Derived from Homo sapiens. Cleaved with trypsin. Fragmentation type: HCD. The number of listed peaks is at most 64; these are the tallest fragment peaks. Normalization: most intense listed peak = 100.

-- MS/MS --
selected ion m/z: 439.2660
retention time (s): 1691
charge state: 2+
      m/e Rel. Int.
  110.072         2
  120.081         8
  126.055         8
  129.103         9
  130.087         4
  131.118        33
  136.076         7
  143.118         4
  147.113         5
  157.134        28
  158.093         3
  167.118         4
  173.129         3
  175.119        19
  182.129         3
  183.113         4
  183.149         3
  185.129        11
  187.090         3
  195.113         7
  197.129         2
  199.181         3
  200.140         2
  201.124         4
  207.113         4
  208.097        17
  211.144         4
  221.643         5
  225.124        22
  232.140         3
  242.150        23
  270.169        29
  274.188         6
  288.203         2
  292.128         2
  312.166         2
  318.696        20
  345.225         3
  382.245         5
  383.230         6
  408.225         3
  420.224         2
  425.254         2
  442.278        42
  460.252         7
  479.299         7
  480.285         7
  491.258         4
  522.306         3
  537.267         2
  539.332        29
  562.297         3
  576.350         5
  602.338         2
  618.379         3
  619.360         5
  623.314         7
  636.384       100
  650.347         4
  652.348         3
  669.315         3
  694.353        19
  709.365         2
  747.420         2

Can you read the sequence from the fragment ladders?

The neutral mass is 876.517 Da for the 2+ precursor at m/z 439.2660.

From the C-terminus, the y series, with water plus one proton (19.018) as its origin:
y1 175.119: +156.101 = R
y2 232.140: +57.021 = G
y3 345.225: +113.085 = L/I
y4 442.278: +97.053 = P
y5 539.332: +97.054 = P
y6 636.384: +97.052 = P
From the last y ion to the intact peptide (MH+): 241.14 = tentatively L/I + Q, order unknown

So far the sequence reads {241.14}PPPLGR, with masses in place of the unread parts. Each L may be isoleucine.

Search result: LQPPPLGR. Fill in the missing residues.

241.14: LQ, 241.143 by calculation
The peptide's calculated mass is 876.518 Da.

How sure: 99%
Ion assignments:
y1: 175.119
y2: 232.140
y3: 345.225
y4: 442.278
y4++: 221.643
y5: 539.332
y5++: 270.169
y6: 636.384
y6++: 318.696
b2: 242.150
y1-NH3: 158.093
y4-NH3: 425.254
y5-NH3: 522.306
y6-NH3: 619.360
y7-NH3: 747.420
b2-NH3: 225.124
int(PP-CO): 167.118
int(PL-CO): 183.149
int(PP): 195.113
int(PL): 211.144
int(QPPP): 420.224